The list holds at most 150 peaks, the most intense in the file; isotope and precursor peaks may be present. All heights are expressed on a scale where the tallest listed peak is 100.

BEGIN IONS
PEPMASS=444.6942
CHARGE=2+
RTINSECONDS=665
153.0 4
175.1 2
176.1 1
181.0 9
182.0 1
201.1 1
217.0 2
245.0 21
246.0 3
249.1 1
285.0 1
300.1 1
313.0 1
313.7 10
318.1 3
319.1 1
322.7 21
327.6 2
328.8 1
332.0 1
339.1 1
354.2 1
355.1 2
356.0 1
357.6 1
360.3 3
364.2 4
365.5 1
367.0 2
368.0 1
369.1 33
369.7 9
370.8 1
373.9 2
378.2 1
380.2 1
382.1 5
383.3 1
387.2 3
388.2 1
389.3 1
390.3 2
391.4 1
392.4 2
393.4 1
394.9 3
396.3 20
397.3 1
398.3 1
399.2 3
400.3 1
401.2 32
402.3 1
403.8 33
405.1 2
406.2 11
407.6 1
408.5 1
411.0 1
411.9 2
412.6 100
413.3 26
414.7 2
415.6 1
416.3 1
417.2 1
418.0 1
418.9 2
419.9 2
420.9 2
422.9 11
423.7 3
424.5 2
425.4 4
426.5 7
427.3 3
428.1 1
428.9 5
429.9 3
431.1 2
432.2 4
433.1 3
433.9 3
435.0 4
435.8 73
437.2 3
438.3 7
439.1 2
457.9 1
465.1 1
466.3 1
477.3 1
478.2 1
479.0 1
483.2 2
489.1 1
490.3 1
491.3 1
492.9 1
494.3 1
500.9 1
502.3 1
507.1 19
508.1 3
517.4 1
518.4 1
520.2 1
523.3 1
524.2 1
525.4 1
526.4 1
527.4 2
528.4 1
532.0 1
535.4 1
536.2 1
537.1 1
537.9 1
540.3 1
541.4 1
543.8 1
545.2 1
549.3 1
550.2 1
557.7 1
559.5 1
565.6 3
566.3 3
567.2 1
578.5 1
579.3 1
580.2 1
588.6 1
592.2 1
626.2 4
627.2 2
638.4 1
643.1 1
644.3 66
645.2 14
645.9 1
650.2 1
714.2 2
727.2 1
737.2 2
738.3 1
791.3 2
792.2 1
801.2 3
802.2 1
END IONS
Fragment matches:
* 406.2 = y3 +C[Carbamidomethyl]AR
* 507.1 = y4 +T
* 644.3 = y5 +H
* 322.7 = y5++
* 791.3 = y6 +M[Oxidation]
* 396.3 = y6++
* 245.0 = b2 +PM[Oxidation]
* 382.1 = b3 +H
* 364.2 = b3-H2O
* 435.8 = precursor-H2O++
* 383.3 = b3 iso1
* 508.1 = y4 iso1
* 645.2 = y5 iso1
* 792.2 = y6 iso1
ID: PM[Oxidation]HTC[Carbamidomethyl]AR
Confidence: 0.99
Theoretical neutral mass: 887.3742 Da; Share of listed intensity explained: 37%; Cleavages seen: 4 of 6; Neutral mass: 887.374 Da; Peptide ends: one end was not made by the enzyme; Order not fixed by the main ion series: C5-R7

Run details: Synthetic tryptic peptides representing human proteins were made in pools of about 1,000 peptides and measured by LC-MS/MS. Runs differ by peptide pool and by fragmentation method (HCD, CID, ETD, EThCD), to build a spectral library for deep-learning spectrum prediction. Sample details: run type: standard; material: synthetic tryptic peptide pool. The instrument was Orbitrap Fusion ETD, and the fragmentation method was CID. The fragment scans are low resolution (about ±0.5 m/z). These are synthetic peptides, not a digest.